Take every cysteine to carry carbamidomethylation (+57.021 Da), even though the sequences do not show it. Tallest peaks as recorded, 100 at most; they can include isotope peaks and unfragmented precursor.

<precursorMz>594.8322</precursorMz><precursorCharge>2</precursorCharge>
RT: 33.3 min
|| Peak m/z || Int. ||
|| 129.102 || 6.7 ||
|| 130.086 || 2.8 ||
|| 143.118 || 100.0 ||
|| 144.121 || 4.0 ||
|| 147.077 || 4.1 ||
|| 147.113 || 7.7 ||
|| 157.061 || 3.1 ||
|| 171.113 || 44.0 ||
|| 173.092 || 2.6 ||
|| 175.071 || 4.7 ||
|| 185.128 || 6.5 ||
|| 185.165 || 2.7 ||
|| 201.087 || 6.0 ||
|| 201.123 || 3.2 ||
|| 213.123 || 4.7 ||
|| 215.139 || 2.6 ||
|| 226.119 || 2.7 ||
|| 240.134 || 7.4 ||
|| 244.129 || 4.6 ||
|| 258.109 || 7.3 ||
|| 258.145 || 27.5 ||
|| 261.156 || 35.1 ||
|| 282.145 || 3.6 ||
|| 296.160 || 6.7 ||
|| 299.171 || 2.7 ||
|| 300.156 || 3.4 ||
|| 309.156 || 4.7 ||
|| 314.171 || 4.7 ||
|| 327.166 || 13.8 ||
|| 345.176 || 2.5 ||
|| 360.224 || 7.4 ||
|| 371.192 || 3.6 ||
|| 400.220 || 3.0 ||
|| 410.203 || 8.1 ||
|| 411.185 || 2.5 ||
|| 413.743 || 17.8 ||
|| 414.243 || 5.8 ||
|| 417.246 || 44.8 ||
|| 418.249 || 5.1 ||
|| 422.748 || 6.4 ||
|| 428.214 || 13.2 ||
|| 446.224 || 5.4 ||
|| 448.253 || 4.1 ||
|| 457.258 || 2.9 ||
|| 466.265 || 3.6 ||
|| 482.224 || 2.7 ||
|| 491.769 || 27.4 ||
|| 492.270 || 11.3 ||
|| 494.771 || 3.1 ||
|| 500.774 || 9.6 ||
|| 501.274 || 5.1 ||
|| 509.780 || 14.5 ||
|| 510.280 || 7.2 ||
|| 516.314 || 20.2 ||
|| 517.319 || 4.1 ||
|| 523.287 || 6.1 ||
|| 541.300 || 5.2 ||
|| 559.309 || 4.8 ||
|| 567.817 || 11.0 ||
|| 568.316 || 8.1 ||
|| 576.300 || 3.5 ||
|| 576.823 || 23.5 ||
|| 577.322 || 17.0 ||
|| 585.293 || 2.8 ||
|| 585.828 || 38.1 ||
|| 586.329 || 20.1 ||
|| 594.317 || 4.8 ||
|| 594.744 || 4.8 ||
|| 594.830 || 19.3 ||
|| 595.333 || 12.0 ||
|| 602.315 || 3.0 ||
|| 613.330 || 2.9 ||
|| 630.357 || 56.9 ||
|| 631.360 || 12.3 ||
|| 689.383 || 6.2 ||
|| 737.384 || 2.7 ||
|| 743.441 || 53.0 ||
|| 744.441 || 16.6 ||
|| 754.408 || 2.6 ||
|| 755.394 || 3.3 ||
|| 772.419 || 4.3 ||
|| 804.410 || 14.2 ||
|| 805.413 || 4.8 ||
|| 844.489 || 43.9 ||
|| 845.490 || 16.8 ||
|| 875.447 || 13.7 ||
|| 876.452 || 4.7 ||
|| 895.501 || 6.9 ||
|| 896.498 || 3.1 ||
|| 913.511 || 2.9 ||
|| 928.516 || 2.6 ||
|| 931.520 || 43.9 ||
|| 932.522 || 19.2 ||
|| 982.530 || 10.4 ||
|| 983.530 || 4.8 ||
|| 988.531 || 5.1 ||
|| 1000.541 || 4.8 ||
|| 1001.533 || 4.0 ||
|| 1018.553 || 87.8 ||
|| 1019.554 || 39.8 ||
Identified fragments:
a2 143.118
y10 1018.553
y6 630.357
y7 743.441
y4 417.246
b2 171.113
y8 844.489
y9 931.520
y10 M+1 1019.554
prec-H2O(2+) 585.828
y2 261.156
b3 258.145
y5 516.314
prec-H2O(2+) M+1 586.329
prec(2+) 594.830
y9 M+1 932.522
y8-H2O(2+) 413.743
y8 M+1 845.490
y7 M+1 744.441
y10(2+) 509.780
b4-H2O 327.166
b5-H2O 428.214
y6 M+1 631.360
prec(2+) M+1 595.333
y10-H2O(2+) 500.774
y1 147.113
b3-H2O 240.134
y3 360.224
y10(2+) M+1 510.280
y1-H2O 129.102
y8(2+) 422.748
y8-H2O(2+) M+1 414.243
b5 446.224
b6-H2O 541.300
y4 M+1 418.249
y10-H2O(2+) M+1 501.274
y10-H2O 1000.541
b6 559.309
internal-SS 175.071
y2-NH3 244.129
b8 772.419
y5 M+1 517.319
internal-SS-CO 147.077
a2 M+1 144.121
y9(2+) 466.265
b8-NH3 755.394
internal-LS 201.123
internal-SS-H2O 157.061
y4-NH3 400.220
y6-NH3 613.330
y9-H2O(2+) 457.258
y9-H2O 913.511
y1-NH3 130.086
internal-TL 215.139
b8-H2O 754.408
b10 928.516
b4 345.176
Possible sequences:
* GLSSTLNVGVNK: high, 99%
Molecular formula: C50H89N15O18 | Monoisotopic mass: 1187.6510 Da | Precursor mass error: -1.0 ppm | Intensity explained: 77% | Bonds covered: 10 of 11 | Observed mass: 1187.650 Da

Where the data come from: Experimental condition: run type: standard. Ion dissociation was performed by HCD. Origin: chemical peptide synthesis.